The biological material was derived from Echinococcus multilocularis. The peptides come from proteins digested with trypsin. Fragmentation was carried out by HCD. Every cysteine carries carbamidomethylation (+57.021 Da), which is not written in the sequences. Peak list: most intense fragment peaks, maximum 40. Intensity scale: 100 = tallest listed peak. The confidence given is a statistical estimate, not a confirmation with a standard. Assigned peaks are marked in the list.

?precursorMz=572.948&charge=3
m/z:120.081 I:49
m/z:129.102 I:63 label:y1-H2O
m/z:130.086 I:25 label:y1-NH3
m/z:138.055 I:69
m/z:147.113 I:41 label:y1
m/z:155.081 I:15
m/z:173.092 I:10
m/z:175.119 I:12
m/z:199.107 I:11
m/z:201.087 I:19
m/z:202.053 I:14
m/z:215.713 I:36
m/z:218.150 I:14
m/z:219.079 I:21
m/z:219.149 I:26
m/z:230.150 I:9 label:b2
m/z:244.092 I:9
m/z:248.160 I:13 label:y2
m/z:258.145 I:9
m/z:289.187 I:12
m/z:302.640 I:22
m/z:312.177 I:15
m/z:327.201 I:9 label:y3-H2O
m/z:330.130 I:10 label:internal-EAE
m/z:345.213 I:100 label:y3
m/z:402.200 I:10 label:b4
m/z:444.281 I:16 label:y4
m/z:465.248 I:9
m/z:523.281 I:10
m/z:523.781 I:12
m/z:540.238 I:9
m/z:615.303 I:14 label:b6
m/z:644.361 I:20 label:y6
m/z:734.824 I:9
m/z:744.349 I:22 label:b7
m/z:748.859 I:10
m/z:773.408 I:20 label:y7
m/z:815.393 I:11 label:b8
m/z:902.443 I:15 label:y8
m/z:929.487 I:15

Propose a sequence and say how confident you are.
1. TKGDVNEAEEAEVPTK [almost certain]